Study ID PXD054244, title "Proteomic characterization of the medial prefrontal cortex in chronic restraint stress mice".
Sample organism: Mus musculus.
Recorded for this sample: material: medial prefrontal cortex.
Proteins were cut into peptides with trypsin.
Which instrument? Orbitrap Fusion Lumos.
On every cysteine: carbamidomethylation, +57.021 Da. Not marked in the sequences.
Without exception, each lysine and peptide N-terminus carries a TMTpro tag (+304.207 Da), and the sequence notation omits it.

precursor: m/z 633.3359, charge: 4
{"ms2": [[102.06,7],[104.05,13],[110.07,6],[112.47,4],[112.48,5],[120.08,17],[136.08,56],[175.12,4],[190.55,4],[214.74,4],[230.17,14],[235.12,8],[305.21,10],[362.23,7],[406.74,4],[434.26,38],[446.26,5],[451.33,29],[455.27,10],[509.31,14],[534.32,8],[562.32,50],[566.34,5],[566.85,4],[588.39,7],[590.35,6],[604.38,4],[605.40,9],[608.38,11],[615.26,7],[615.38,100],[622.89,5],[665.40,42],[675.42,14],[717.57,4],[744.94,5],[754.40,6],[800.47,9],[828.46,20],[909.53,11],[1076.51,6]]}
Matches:
- GFVGYMEESGFLPHSHK - high
PTMs: only the fixed ones; Molecular formula: C104[13C]14H174N24[15N]4O31S; Calculated monoisotopic mass: 2529.2972 Da; Share of listed intensity explained: 52%; Bonds covered: 10 of 16; Protein: Transmembrane 9 superfamily member 1 (Tm9sf1, Q9DBU0); Position in protein: 140-156; Protein's organism: Mus musculus
Fragment assignments: 102.06 E immonium; 104.05 M immonium; 110.07 H immonium; 120.08 F immonium; 136.08 Y immonium; 235.12 PH internal; 305.21 intact tag; 362.23 b1; 406.74 y4++; 446.26 y5-H2O++; 451.33 y1; 455.27 y5++; 509.31 b2; 588.39 y2; 608.38 b3; 665.40 b4; 675.42 y3; 800.47 a5; 828.46 b5; 909.53 y5; 1076.51 y16-NH3++